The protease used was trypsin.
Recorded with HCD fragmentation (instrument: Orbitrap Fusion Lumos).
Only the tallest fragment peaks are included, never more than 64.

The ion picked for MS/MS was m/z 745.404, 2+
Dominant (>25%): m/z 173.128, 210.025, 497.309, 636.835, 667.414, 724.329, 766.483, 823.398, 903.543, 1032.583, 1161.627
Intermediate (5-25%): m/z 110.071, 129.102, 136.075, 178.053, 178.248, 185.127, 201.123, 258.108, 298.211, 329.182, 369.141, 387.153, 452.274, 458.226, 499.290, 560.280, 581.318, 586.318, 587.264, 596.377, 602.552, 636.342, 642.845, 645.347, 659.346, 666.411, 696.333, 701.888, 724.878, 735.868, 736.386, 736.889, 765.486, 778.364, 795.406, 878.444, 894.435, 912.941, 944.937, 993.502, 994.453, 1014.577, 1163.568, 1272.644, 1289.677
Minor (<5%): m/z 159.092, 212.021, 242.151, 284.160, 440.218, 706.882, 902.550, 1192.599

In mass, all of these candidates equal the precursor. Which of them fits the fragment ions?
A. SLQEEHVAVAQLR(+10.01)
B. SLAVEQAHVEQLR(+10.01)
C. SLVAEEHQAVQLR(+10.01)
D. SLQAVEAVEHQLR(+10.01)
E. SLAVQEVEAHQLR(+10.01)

A
The matched b and y ions number 23 for A, 7 for B, 9 for C, 11 for D and 8 for E.

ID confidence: high
Labelled peaks: 110.07 = imm. H, 173.13 = a2, 185.13 = y1, 201.12 = b2, 242.15 = int. LQ, 258.11 = int. QE, 298.21 = y2, 329.18 = b3, 369.14 = int. QEE-H2O, 387.15 = int. QEE, 440.22 = b4-H2O, 452.27 = y8(2+), 458.23 = b4, 497.31 = y4, 581.32 = y10(2+), 587.26 = b5, 596.38 = y5, 636.34 = y11-H2O(2+), 636.84 = y11-NH3(2+), 645.35 = y11(2+), 667.41 = y6, 696.33 = a6, 701.89 = y12(2+), 724.33 = b6, 736.89 = prec-NH3(2+), 766.48 = y7, 795.41 = a7, 823.40 = b7, 894.44 = b8, 903.54 = y8, 993.50 = b9, 1014.58 = y9-H2O, 1032.58 = y9, 1161.63 = y10, 1192.60 = b11, 1289.68 = y11